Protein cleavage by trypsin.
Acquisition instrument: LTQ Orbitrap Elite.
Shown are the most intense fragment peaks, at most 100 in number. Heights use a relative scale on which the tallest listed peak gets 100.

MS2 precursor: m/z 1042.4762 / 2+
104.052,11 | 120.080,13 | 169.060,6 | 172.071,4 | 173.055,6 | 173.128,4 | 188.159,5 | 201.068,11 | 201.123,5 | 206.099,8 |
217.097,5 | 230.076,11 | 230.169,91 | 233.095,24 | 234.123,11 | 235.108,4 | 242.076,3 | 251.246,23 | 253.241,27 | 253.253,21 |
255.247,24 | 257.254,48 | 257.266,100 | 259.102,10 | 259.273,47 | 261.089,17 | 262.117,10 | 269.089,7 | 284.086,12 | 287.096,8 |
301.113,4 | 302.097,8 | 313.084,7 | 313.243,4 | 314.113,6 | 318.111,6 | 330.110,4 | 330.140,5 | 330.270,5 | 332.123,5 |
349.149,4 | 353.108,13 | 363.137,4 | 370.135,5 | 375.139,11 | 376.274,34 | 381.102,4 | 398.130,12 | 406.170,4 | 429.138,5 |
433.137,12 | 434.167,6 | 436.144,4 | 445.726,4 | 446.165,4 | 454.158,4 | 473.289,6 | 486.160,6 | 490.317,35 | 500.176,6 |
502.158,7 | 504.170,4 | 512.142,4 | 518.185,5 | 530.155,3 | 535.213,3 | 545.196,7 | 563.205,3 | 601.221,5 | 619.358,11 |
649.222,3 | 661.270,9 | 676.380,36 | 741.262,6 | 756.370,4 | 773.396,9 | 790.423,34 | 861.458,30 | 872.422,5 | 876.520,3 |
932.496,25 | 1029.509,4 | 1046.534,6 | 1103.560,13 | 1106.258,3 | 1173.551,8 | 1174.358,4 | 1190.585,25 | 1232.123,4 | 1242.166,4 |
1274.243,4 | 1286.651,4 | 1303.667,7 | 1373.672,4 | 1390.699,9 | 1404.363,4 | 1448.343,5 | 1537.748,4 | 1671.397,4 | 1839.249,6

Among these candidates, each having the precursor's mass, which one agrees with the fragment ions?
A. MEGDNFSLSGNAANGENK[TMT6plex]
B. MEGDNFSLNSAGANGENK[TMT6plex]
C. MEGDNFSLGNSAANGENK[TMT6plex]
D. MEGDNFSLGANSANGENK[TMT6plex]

Choice A, MEGDNFSLSGNAANGENK[TMT6plex]. b and y ion matches: 15 for A, 12 for B, 13 for C and 12 for D.

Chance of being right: 99%
Labelled peaks: y1 (376.274), y2 (490.317), y3 (619.358), y4 (676.380), y5 (790.423), y6 (861.458), y7 (932.496), y8 (1046.534), y9 (1103.560), y10 (1190.585), y11 (1303.667), y12 (1390.699), b2 (261.089), b3 (318.111), b4 (433.137), y2-NH3 (473.289), y5-NH3 (773.396), y8-NH3 (1029.509), y11-NH3 (1286.651), y12-NH3 (1373.672), b5-NH3 (530.155), a2 (233.095), internal SGN (259.102), internal EGD-H2O (284.086), internal GDN (287.096), internal NGE (301.113), internal EGD (302.097), internal SGNA (330.140), internal NFS (349.149), internal GDNF (434.167), immonium M (104.052), immonium F (120.080), cleaved tag (230.169)